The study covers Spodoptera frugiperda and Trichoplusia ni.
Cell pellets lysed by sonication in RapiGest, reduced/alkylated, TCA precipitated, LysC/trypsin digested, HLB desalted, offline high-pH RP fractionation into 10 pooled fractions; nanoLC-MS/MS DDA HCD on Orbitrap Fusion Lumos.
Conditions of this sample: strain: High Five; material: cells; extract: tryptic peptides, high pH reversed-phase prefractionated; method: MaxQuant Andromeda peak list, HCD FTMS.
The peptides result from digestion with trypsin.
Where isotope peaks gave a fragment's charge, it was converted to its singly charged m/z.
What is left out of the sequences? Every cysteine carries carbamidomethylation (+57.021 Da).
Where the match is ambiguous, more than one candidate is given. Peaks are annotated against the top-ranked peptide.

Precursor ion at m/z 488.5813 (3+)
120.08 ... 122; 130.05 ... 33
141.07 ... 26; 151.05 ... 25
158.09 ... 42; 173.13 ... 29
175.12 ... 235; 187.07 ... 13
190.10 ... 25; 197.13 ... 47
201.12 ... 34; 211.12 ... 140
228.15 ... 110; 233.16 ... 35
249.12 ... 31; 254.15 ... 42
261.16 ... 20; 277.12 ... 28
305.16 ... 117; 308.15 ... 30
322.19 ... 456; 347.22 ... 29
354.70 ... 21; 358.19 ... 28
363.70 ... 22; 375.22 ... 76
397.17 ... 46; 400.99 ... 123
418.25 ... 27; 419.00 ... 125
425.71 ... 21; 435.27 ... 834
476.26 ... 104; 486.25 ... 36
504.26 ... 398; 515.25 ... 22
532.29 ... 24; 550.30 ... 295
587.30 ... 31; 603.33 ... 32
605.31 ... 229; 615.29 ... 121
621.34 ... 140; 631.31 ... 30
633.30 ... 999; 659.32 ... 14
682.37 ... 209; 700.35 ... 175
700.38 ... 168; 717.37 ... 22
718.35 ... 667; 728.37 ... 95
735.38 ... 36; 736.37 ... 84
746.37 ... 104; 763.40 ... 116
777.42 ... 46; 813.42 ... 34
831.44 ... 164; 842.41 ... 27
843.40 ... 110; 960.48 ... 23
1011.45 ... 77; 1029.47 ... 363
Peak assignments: {"y1 +R": 175.12, "y3 +FI": 435.27, "y5++ +AH": 322.19, "b2 +EG": 187.07, "b9": 1029.47, "y1-NH3": 158.09, "y3-NH3": 418.25, "b9-H2O": 1011.45, "imm. F": 120.08}
Leading candidate: EGYTELQAHFIR - 55%; anything else - 45%
Observed mass: 1462.722 Da